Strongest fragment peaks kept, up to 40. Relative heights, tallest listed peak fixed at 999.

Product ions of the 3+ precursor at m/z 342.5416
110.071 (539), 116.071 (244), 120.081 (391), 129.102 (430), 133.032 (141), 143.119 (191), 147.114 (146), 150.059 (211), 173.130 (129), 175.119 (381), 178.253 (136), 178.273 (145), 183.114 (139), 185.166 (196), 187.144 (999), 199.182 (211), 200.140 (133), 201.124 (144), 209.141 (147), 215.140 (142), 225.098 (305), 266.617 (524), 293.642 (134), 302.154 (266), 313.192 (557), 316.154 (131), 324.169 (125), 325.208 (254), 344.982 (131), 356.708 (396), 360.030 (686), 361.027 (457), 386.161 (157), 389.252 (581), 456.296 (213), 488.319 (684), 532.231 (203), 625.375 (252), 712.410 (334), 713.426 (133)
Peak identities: 175.119 y(1)+, 389.252 y(3)+, 488.319 y(4)+, 625.375 y(5)+, 313.192 y(5)++, 712.410 y(6)+, 356.708 y(6)++, 215.140 b(2)+, 187.144 a(2)+, 173.130 internal VT-CO, 183.114 internal VT-H2O, 201.124 internal VT, 225.098 internal SH, 324.169 internal VSH, 110.071 immonium H
Possible identities:
1. TLVSHVTLR	0.99
Modified residues: none | Molecular formula: C45H80N14O13 | Precursor error: +0.0 ppm | Intensity explained: 49% | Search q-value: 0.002 | Taxon: Homo sapiens | Measured neutral mass: 1024.603 Da

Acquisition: This sample is of Homo sapiens origin. Conditions of this sample: clinical group: acute myeloid leukemia; extract: HLA-bound peptides (immunoprecipitation). Which protease was used? None; the peptides were measured undigested. The fragments were produced by HCD.